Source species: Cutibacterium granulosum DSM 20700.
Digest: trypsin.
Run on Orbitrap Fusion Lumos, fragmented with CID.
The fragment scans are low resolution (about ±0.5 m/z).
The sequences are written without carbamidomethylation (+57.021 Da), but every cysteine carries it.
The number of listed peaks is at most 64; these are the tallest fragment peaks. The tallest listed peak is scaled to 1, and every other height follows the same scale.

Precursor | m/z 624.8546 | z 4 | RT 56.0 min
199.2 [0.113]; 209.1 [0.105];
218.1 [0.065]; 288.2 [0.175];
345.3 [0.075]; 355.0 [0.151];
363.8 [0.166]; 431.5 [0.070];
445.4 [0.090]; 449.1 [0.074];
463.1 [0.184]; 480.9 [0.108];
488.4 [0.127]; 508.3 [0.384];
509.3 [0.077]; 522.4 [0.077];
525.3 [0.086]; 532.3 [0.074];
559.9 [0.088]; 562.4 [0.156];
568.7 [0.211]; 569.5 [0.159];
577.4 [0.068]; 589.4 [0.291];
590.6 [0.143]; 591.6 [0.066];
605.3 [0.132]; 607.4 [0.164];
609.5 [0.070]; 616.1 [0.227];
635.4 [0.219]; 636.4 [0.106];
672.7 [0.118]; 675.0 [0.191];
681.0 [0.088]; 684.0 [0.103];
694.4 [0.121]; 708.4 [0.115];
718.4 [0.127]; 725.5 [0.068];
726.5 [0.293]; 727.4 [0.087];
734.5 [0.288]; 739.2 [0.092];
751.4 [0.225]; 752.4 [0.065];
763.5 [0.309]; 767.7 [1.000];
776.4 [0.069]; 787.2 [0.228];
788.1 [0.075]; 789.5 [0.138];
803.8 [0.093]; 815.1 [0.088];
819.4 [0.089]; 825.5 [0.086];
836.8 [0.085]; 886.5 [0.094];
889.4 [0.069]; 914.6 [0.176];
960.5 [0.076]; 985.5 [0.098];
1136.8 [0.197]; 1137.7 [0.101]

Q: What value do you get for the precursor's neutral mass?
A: Neutral mass = 4 × (m/z − 1.00728) = 2495.389 Da.

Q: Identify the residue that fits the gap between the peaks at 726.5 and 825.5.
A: Difference 99.0, in line with valine (V) (residue mass 99.1).

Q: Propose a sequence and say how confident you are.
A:
- HAAELLKQENLLPDVVHTSLLR (99%)

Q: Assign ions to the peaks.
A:
209.1 → b2
288.2 → y2
363.8 → y6^2
463.1 → y8^2
488.4 → y4
522.4 → b5
525.3 → b14^3
589.4 → y5
607.4 → a6
635.4 → b6
636.4 → b6 M+1
681.0 → b12^2
708.4 → y6-H2O
726.5 → y6
727.4 → y6 M+1
739.2 → y13^2
763.5 → b7
787.2 → b14^2 or y21^3
803.8 → y14^2
825.5 → y7
836.8 → b15^2
1136.8 → y10
1137.7 → y10 M+1

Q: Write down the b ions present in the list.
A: b2, b5, b6, b7, b12, b14 and b15.

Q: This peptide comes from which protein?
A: 2,3-bisphosphoglycerate-dependent phosphoglycerate mutase (gpmA, A0A9X5LT31), residues 39 to 60; it is shared, with other genes numbering 1.

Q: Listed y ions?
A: y2, y4, y5, y6, y7, y8, y10, y13 and y14.

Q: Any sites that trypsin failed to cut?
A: It contains 1, located after K7.